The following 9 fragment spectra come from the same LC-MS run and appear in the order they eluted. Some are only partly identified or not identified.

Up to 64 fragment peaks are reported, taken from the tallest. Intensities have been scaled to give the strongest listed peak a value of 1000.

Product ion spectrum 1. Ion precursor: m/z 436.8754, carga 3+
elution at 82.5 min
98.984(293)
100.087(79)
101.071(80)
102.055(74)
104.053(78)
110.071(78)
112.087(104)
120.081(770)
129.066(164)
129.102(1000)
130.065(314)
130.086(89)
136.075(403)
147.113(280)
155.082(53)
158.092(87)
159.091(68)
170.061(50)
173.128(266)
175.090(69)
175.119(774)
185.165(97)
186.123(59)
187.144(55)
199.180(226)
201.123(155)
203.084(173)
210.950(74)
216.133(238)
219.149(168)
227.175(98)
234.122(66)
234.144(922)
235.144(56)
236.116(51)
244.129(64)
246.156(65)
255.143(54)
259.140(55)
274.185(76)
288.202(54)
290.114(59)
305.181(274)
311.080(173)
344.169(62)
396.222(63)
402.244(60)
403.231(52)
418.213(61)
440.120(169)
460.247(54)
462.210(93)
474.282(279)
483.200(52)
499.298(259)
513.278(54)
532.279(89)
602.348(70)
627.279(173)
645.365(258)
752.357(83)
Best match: no reliable match
Observed mass: 1307.604 Da

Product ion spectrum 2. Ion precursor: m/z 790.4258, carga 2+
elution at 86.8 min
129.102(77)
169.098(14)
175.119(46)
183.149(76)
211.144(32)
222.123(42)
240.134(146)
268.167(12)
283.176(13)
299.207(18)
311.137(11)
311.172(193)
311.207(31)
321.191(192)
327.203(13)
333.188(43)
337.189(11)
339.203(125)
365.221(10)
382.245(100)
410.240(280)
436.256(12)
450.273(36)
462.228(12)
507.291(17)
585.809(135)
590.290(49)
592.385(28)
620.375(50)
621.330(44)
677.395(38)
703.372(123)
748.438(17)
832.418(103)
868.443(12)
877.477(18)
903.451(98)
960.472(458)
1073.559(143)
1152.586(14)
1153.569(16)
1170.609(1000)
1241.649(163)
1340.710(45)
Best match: (pyro)-QKVAPLGAELQESAR, probability 0.99
Error: +0.3 ppm; Share of listed intensity explained: 90%; Observed mass: 1578.837 Da
Annotation: y1 +R 175.12, y3 +SA 333.19, y4 +E 462.23, y5 +Q 590.29, y6 +L 703.37, y7 +E 832.42, y8 +A 903.45, y9 +G 960.47, y10 +L 1073.56, y11 +P 1170.61, y11²⁺ 585.81, y12 +A 1241.65, y12²⁺ 621.33, y13 +V 1340.71, b2 +(pyro)-QK 240.13, b3 +V 339.20, b4 +A 410.24, b5 +P 507.29, b6 +L 620.38, b7 +G 677.40, b8 +A 748.44, b9 +E 877.48, b2-H2O 222.12, b3-H2O 321.19, a3 311.21, a4 382.25, a6 592.39, internal AP 169.10, internal PL-CO 183.15, internal PL 211.14, internal VAP 268.17, internal KVA 299.21

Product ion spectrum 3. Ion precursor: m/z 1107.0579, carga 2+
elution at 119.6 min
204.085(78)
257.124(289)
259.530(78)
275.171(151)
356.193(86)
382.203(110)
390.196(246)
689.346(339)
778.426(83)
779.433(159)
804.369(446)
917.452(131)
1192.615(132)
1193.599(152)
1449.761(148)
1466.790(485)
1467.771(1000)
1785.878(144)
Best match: no peptide assigned
Observed mass: 2212.101 Da

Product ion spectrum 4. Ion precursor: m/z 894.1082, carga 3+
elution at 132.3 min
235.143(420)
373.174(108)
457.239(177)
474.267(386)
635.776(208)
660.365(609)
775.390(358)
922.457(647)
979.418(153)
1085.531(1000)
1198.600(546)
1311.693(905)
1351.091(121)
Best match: YVSHFETDGPHVLLYFDSVPTTR, probability 0.90
Error: +2.2 ppm; Share of listed intensity explained: 98%; Observed mass: 2679.303 Da
Annotation: y4 474.27, y6 +SV 660.37, y7 +D 775.39, y8 +F 922.46, y9 +Y 1085.53, y10 +L 1198.60, y11 +L 1311.69, b8 979.42, b11²⁺ +GPH 635.78, y4-NH3 457.24, b6-H2O²⁺ 373.17, a2 235.14

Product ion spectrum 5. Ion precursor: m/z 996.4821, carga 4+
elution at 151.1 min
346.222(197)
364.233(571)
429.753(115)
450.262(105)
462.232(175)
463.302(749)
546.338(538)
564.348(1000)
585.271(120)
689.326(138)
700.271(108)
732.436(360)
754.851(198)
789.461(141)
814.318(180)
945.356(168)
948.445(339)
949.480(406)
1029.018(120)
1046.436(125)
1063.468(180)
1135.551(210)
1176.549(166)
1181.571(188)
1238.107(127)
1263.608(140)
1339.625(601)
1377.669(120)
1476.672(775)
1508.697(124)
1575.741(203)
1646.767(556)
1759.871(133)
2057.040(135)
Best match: HLIVTPAGC(cam)GEQNMIGM(ox)TPTVIAVHYLDQTEQWEK, probability 0.99
Error: -1.8 ppm; Share of listed intensity explained: 92%; Observed mass: 3981.899 Da
Annotation: y3 +WEK 462.23, y7 948.45, y8 +D 1063.47, y9 +L 1176.55, y10 +Y 1339.63, y11 +H 1476.67, y12 +V 1575.74, y13 +A 1646.77, y14 +I 1759.87, y17 +PTV 2057.04, y17²⁺ 1029.02, y20²⁺ +GM(ox)T 1181.57, y21²⁺ +I 1238.11, b3 +HLI 364.23, b4 +V 463.30, b5 +T 564.35, b7 +PA 732.44, b8 +G 789.46, b9 +C(cam) 949.48, b11 +GE 1135.55, b12 +Q 1263.61, b13 +N 1377.67, b13²⁺ 689.33, b14 +M 1508.70, b14²⁺ 754.85, y8-NH3 1046.44, b3-H2O 346.22, b5-H2O 546.34

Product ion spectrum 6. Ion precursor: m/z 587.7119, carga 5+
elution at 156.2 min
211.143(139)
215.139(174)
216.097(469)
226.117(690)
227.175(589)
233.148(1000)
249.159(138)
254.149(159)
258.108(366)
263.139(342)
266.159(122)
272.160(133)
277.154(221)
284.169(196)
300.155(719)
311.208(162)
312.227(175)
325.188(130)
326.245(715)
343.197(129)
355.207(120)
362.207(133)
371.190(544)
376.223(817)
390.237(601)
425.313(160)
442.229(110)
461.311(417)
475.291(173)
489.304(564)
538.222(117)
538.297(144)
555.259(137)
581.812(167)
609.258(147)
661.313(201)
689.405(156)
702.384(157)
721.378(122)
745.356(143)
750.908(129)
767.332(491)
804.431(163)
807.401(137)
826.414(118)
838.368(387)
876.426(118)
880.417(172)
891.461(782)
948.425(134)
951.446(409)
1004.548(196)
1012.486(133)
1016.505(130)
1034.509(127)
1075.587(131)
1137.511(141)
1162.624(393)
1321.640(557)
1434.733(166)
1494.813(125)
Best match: no confident match
Observed mass: 2933.523 Da

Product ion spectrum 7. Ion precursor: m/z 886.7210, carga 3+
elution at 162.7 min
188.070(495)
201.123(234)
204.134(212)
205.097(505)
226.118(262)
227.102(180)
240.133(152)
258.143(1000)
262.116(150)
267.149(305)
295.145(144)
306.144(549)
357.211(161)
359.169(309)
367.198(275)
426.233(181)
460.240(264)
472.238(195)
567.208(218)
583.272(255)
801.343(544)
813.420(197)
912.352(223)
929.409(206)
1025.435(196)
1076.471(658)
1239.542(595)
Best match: QADGPDMQSLFTQYFQSMTDYGK, probability 0.90
Error: -0.1 ppm; Share of listed intensity explained: 39%; Observed mass: 2657.141 Da
Annotation: y2 +GK 204.13, y3 +Y 367.20, y5 +TD 583.27, y7 +SM 801.34, y8 +Q 929.41, y9 +F 1076.47, y10 +Y 1239.54, b6-NH3 567.21, b9-H2O 912.35, b10-H2O 1025.44

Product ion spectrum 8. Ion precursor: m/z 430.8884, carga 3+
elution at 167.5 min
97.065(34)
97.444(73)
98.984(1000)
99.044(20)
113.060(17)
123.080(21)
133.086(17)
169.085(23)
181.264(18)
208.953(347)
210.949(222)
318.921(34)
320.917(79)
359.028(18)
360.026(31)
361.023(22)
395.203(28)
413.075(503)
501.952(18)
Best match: no confident match
Observed mass: 1289.643 Da

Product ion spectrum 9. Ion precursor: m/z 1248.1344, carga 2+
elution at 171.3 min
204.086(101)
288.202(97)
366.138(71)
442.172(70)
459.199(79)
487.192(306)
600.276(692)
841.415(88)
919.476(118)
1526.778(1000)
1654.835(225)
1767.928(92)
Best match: (pyro)-QNFNLQLQPYSFITTLSNDLR, probability 0.90
Error: +2.0 ppm; Share of listed intensity explained: 92%; Observed mass: 2494.254 Da
Annotation: y2 +LR 288.20, y8 919.48, y13 1526.78, y14 +Q 1654.84, y15 +L 1767.93, b4 487.19, b5 +L 600.28, b7 +QL 841.42, a4 459.20

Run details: Proteins were subjected to digestion with trypsin. The instrument was Q Exactive Plus.